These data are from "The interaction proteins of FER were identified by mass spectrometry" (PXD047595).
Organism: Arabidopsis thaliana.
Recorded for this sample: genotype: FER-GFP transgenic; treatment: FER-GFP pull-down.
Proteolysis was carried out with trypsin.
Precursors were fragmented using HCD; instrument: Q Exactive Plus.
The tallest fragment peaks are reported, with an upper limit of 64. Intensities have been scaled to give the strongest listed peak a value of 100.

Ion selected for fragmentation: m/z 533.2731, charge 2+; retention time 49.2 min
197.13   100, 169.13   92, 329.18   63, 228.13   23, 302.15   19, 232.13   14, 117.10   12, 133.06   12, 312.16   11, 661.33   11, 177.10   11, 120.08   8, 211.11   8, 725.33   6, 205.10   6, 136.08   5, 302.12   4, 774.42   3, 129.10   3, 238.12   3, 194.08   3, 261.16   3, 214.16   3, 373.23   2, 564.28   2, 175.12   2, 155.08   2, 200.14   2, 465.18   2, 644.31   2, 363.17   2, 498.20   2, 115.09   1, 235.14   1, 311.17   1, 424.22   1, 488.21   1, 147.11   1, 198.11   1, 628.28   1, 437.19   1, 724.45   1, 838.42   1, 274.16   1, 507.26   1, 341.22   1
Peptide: VQLPGM[+15.9949]YNK (0.90)
Modified residues: oxidation on M6; Elemental formula: C47H76N12O14S; Calculated mass: 1064.5325 Da; Precursor error: -0.8 ppm; Share of listed intensity explained: 16%; Bond coverage: 6 of 8
Annotated peaks:
129.10  y1-H2O
136.08  Imm-Y
147.11  y1
200.14  a2
211.11  b2-NH3
228.13  b2
261.16  y2
341.22  b3
363.17  y6²⁺
424.22  y3
507.26  y4-CH4SO
564.28  y5-CH4SO
628.28  y5
661.33  y6-CH4SO
725.33  y6
774.42  y7-CH4SO
838.42  y7